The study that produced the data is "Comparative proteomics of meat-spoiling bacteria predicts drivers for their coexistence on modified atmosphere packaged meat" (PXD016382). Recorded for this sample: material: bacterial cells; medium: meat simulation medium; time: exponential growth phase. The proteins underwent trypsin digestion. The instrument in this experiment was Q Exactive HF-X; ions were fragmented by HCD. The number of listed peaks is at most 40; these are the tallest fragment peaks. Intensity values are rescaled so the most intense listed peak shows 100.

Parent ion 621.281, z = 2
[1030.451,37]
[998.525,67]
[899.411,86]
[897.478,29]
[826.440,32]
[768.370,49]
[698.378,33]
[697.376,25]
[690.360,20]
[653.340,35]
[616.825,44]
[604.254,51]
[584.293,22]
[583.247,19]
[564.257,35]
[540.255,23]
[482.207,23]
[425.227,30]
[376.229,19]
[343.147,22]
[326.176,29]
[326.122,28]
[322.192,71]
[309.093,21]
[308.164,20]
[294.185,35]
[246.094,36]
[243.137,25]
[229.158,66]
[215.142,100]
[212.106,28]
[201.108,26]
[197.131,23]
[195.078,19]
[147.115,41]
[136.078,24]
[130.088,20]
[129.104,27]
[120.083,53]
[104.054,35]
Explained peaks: imm(M) 104.054; imm(F) 120.083; y1-H2O 129.104; y1-NH3 130.088; y1 147.115; b2-NH3 195.078; b2 212.106; y2 294.185; b3-NH3 326.122; b3 343.147; y3 425.227; y4 540.255; y9++ 564.257; y5 653.340; y6 768.370; y7 899.411; y8 1030.451
Proposed peptide: NPMMDLS(+27.99)MFK (prob. 90%)
Modified residues: formylation on S7
Molecular formula: C53H84N12O16S3
Monoisotopic mass: 1240.5290 Da
Matched intensity: 42%
Cleavages seen: 9 of 9
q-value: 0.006
Protein match: MFS transporter (C122C_1174, A0A9Q3SYR8)
Organism: Leuconostoc gasicomitatum